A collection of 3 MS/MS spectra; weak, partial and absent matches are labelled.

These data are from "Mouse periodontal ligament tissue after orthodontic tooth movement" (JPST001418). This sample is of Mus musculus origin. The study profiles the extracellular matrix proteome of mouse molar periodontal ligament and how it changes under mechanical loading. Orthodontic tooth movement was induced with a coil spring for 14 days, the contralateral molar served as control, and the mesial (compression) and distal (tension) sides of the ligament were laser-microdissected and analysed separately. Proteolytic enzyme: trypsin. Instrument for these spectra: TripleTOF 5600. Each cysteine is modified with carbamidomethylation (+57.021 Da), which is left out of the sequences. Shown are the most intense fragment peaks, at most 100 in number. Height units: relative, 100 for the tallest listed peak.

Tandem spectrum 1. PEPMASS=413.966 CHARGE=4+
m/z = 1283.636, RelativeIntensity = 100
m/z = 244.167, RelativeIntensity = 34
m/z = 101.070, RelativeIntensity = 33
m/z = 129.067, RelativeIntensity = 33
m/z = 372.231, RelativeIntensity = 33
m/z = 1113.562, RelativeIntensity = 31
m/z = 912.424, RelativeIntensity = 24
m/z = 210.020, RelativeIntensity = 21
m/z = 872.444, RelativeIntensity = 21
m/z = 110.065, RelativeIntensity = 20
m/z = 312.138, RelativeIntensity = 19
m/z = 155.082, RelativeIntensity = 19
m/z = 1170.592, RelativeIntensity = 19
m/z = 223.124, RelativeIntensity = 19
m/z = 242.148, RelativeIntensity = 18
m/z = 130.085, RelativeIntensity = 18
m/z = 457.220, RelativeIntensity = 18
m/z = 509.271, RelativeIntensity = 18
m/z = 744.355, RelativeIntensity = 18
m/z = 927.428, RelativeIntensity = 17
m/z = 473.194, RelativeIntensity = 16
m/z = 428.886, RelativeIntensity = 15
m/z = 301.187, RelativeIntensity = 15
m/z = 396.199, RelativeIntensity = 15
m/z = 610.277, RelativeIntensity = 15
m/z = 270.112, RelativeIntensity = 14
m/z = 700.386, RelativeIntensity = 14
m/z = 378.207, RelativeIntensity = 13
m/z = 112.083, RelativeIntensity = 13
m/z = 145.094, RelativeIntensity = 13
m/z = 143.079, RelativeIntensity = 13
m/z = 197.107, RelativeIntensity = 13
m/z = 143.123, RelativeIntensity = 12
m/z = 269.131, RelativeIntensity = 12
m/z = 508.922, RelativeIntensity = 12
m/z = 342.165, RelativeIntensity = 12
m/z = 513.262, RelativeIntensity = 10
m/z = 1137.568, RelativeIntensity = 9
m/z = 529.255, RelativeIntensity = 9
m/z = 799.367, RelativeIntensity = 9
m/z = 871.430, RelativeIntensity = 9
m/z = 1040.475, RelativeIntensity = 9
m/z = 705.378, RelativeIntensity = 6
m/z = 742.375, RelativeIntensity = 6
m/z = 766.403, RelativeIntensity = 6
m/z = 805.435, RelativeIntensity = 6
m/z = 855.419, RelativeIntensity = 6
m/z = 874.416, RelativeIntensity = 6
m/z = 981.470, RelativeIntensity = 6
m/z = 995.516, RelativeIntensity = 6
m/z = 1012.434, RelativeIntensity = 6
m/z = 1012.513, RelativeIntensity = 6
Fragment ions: 244.167 = y2+ +PK; 372.231 = y3+ +Q; 1113.562 = y9+; 1170.592 = y10+ +G; 1283.636 = y11+ +L; 130.085 = y1-NH3+; 101.070 = a1+
Assignment: QALGLGHCPVFTQPK (85%)
Modifications: only the fixed ones; Share of listed intensity explained: 31%; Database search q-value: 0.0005; Protein's organism: Mus musculus; Order not shown by the fragments: Q1-G4, H7-T12, P14-K15

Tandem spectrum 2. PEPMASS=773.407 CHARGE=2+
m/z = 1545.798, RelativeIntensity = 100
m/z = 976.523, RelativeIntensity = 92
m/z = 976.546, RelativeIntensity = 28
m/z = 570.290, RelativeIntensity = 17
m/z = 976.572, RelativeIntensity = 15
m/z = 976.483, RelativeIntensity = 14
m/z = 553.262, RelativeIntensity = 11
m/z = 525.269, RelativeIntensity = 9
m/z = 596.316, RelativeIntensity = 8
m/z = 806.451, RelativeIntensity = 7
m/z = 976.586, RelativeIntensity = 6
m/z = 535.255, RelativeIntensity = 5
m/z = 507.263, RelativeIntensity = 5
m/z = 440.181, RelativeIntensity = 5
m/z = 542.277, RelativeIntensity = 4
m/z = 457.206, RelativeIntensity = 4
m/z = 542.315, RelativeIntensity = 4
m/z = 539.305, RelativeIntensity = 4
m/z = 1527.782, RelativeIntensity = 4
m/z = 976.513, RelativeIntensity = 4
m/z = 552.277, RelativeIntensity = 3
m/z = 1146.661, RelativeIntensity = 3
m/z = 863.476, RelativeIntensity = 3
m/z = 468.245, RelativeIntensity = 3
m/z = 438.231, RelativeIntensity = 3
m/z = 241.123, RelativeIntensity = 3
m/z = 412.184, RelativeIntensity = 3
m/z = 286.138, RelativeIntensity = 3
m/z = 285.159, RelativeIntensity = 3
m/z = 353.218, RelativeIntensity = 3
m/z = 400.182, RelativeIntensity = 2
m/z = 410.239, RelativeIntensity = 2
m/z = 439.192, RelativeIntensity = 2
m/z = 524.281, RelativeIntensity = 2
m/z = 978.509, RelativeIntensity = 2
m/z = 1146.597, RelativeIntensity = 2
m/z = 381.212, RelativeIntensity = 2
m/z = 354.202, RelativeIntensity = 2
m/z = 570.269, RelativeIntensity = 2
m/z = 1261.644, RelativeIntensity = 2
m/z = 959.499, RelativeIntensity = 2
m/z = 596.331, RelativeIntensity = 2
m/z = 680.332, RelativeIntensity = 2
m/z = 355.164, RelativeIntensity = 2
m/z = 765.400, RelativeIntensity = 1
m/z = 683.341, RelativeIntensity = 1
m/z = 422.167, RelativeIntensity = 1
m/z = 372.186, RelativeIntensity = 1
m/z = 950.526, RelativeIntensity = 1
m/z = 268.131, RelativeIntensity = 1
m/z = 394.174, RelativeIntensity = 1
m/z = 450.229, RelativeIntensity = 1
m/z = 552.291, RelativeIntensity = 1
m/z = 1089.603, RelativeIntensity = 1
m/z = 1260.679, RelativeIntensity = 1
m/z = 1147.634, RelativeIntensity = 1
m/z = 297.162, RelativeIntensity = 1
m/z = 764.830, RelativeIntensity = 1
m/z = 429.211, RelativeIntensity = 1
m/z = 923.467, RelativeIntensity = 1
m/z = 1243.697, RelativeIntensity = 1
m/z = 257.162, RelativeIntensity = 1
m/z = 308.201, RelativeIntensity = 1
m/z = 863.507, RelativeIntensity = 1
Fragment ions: -
Assignment: no peptide assigned

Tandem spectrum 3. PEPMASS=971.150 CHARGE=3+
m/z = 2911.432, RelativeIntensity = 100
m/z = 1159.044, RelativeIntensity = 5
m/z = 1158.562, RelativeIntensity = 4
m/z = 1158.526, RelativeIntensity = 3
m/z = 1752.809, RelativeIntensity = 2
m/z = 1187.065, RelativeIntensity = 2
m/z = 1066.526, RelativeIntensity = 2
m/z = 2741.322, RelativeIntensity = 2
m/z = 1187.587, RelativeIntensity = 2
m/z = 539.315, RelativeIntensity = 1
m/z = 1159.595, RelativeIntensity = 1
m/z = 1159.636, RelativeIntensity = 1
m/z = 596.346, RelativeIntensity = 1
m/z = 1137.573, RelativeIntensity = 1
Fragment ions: -
Assignment: unidentified